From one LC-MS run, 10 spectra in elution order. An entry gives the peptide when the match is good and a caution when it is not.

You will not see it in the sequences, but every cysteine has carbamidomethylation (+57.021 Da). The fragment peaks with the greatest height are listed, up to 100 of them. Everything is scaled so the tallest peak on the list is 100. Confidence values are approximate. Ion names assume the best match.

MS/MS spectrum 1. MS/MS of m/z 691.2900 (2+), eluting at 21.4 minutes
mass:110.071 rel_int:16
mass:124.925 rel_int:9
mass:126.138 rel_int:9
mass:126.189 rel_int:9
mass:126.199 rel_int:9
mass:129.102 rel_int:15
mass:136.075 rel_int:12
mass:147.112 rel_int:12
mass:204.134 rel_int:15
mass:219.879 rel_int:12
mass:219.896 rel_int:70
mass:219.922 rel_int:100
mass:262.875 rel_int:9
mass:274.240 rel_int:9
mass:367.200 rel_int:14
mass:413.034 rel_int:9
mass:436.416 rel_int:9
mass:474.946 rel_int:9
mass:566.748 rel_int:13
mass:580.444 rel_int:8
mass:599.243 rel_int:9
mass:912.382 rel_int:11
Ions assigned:
147.112 y1 +K
204.134 y2 +G
367.200 y3 +Y
912.382 y8
129.102 y1-H2O
110.071 imm. H
136.075 imm. Y
Call: NAHM[Oxidation]SDDEVYGK, fairly high

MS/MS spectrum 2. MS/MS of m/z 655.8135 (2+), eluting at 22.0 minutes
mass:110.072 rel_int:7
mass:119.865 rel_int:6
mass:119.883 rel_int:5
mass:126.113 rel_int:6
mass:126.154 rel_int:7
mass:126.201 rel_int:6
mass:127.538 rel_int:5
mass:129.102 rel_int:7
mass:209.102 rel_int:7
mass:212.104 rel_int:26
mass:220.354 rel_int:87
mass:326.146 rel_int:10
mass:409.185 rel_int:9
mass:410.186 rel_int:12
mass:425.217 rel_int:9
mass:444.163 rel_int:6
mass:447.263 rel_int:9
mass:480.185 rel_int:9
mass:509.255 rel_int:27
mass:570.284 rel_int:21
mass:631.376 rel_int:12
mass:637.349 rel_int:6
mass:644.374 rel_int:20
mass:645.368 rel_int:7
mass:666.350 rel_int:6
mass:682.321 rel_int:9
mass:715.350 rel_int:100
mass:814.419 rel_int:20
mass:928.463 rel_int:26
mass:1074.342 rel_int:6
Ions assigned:
715.350 y8
814.419 y9 +V
928.463 y10 +N
570.284 y12++ +PN
480.185 b5-NH3
326.146 int(NPN)
425.217 int(PNNV)
Call: GNPNNVGGANSGPR, fairly high

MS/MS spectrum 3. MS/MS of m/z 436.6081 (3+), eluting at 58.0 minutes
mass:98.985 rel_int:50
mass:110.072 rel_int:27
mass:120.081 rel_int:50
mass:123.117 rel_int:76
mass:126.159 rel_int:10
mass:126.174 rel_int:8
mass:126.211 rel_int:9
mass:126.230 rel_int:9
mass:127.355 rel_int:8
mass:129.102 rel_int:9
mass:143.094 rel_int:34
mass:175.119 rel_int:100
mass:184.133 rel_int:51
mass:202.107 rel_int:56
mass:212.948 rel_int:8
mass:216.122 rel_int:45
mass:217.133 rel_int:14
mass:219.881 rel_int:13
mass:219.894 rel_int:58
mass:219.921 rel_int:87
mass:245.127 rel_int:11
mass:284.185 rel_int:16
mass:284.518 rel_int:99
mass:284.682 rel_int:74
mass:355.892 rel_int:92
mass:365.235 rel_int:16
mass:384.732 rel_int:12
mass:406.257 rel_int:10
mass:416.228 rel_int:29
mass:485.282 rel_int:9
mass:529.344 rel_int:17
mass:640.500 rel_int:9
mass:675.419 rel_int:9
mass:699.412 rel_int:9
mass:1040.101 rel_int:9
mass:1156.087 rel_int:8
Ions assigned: no assignments
Call: none found

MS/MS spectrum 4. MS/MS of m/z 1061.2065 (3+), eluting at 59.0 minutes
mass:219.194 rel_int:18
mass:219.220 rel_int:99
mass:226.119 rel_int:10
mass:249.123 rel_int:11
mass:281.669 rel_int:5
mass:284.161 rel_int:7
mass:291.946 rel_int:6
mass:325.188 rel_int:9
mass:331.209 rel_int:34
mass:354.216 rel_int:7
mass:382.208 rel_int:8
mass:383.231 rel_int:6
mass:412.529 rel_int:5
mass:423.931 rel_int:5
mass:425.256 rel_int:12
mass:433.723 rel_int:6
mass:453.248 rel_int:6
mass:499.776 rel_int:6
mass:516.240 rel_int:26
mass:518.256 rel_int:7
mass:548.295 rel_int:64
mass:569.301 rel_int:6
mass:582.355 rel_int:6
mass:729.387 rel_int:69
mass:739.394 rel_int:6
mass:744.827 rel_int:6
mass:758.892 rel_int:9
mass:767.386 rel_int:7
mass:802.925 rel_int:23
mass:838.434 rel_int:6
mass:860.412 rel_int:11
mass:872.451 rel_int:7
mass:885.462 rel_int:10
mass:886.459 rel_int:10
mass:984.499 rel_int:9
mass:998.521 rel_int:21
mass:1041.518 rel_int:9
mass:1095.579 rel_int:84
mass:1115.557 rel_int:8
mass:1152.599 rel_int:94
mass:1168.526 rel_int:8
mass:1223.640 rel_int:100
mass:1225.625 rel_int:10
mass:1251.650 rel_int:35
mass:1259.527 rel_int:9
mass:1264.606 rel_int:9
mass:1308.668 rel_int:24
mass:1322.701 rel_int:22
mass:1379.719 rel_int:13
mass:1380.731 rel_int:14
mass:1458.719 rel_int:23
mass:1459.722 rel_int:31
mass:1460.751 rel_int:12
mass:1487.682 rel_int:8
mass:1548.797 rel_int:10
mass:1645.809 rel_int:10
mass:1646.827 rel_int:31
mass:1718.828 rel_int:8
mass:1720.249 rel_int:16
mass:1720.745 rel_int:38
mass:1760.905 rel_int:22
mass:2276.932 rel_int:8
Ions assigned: no assignments
Call: unassigned

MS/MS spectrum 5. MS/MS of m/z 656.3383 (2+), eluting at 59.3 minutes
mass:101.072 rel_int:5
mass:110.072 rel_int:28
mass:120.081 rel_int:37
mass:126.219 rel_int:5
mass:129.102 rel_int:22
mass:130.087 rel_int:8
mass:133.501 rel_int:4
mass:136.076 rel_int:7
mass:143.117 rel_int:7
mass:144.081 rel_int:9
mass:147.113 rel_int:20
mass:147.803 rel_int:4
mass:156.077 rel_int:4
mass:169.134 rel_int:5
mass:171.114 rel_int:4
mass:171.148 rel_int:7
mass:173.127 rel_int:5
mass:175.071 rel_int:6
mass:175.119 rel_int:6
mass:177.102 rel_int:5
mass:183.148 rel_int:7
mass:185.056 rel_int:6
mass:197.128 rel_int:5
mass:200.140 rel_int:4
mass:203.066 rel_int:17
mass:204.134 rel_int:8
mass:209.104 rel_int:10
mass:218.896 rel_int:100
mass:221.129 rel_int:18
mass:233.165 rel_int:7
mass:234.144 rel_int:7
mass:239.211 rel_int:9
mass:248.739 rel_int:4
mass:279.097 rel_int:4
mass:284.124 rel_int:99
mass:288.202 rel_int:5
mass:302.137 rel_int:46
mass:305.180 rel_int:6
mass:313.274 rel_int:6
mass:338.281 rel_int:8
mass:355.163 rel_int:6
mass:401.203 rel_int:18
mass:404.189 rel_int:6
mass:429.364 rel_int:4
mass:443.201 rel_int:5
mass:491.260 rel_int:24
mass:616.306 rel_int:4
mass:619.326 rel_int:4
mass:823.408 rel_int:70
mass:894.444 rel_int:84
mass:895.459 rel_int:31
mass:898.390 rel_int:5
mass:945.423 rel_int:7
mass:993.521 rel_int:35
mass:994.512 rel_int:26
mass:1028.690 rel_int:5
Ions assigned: no assignments
Call: no reliable match

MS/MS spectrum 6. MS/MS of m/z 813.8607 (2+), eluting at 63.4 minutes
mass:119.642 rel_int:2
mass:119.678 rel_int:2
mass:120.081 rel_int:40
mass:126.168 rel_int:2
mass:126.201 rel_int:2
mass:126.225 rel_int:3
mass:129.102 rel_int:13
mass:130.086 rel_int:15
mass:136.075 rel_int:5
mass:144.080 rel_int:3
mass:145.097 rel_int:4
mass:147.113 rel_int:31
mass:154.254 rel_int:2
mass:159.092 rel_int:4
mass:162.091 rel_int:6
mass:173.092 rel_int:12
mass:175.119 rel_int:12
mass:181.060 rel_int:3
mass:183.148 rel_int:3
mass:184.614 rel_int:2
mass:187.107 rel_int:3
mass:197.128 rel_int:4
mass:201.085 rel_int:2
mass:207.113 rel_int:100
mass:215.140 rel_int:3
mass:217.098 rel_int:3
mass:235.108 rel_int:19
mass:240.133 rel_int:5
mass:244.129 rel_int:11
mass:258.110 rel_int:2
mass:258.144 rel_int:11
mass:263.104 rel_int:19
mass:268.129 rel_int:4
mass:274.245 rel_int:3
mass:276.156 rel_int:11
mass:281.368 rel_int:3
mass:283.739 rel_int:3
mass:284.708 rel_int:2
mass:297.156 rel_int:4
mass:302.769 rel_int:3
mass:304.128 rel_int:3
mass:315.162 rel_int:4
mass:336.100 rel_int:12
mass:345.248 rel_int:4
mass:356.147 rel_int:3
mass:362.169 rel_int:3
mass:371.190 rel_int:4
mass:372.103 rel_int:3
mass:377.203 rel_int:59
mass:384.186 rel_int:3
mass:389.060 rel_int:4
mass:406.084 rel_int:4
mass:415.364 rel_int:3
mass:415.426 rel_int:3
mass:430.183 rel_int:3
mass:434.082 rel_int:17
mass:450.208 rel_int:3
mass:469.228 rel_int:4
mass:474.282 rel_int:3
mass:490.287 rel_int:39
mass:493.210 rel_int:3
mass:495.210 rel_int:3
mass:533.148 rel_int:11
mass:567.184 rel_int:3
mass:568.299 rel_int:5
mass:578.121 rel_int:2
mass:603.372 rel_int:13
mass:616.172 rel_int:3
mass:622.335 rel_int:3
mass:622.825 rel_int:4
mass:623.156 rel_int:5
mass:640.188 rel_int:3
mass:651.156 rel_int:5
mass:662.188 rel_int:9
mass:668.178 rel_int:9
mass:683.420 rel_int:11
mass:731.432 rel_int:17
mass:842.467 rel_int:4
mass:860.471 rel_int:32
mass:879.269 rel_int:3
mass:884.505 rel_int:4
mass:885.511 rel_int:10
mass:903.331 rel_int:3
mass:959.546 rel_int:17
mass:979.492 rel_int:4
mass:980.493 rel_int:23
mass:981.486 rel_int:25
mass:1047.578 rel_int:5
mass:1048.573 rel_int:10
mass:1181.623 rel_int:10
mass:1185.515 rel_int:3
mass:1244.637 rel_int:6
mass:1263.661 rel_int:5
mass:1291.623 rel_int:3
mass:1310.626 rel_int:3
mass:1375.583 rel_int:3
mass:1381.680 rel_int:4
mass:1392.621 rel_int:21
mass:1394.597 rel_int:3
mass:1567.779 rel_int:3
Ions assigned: no assignments
Call: unknown

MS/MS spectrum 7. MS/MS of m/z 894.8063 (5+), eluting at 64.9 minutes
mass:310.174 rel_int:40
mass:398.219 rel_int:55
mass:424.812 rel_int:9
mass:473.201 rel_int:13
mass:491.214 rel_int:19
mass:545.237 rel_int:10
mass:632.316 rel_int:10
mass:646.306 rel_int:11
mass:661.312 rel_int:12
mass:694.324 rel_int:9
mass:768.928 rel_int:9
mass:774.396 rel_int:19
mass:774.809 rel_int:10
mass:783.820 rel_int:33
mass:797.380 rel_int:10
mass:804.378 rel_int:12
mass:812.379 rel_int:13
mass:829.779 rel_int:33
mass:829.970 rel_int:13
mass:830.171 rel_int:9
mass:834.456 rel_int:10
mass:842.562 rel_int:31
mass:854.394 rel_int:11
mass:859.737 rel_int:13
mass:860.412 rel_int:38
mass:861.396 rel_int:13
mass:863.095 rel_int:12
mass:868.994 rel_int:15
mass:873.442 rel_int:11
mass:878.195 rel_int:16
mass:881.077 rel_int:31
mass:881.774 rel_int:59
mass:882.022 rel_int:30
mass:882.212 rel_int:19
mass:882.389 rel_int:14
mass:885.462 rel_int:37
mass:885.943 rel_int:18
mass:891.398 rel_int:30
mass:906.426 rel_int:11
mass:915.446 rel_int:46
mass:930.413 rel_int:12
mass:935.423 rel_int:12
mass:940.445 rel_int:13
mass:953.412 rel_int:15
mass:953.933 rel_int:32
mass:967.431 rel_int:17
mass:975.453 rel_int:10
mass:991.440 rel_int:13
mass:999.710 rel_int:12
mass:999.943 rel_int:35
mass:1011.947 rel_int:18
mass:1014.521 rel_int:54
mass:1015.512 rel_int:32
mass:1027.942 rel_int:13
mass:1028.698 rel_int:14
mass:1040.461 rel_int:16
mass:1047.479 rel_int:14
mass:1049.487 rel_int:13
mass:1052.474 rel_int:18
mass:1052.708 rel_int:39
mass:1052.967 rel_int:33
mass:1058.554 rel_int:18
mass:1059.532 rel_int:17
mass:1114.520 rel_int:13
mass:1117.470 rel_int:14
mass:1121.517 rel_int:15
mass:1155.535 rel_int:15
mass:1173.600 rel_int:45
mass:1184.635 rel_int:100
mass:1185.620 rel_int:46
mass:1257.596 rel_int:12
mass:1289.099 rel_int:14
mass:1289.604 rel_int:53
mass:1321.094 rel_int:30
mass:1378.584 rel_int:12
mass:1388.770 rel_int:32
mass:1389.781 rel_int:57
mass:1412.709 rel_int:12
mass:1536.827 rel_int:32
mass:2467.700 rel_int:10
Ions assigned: no assignments
Call: unknown

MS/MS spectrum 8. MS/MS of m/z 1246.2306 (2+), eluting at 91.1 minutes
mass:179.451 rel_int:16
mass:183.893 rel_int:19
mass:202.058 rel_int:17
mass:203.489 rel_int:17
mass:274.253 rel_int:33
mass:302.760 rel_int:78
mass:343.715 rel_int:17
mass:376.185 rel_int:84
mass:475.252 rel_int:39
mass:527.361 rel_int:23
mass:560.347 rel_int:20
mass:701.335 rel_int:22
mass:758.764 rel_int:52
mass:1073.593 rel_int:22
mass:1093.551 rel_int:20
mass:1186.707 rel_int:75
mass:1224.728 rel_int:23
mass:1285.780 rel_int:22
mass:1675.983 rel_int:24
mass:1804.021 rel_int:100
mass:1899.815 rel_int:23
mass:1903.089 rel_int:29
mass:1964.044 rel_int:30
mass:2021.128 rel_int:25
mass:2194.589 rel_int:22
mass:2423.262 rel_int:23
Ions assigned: no assignments
Call: no confident match

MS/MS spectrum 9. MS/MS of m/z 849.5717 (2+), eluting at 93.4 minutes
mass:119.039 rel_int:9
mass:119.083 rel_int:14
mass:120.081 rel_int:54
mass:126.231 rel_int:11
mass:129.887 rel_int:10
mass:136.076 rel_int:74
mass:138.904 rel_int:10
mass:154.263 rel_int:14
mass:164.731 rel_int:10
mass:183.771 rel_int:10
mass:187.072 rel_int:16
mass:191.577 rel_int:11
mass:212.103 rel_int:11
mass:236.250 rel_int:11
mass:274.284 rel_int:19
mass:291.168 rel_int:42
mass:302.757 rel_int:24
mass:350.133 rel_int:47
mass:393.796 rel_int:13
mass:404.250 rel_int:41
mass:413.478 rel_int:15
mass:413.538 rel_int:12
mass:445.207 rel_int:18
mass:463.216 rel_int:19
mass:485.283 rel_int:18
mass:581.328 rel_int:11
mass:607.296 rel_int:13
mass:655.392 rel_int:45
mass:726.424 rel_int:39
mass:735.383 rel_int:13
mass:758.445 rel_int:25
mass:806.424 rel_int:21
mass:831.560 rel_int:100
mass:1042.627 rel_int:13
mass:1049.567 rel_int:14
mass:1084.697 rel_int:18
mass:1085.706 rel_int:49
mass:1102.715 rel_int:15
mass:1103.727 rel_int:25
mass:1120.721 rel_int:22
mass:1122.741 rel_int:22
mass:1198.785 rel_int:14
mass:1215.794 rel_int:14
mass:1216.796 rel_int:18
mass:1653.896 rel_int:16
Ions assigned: no assignments
Call: no reliable match

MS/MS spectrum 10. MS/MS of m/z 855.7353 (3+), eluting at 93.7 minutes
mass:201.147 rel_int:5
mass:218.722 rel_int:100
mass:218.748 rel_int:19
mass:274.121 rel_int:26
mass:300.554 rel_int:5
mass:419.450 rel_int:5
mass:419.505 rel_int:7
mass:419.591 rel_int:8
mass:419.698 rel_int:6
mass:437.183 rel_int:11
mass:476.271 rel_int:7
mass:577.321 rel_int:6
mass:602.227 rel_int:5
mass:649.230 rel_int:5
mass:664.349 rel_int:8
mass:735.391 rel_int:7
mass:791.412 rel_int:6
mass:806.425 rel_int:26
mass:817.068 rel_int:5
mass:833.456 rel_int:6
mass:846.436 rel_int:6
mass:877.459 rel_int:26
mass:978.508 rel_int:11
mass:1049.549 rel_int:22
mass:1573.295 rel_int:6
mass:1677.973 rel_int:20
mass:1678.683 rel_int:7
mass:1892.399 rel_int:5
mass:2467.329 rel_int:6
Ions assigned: no assignments
Call: unassigned

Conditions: The biological material was derived from Drosophila melanogaster. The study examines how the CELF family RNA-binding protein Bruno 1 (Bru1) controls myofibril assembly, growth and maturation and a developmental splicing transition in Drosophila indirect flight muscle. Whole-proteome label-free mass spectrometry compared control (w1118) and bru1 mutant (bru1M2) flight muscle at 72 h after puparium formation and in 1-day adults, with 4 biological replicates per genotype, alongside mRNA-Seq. Sample conditions: material: flight muscle. Proteolysis: trypsin. The spectra come from Q Exactive HF, and fragmentation was by HCD.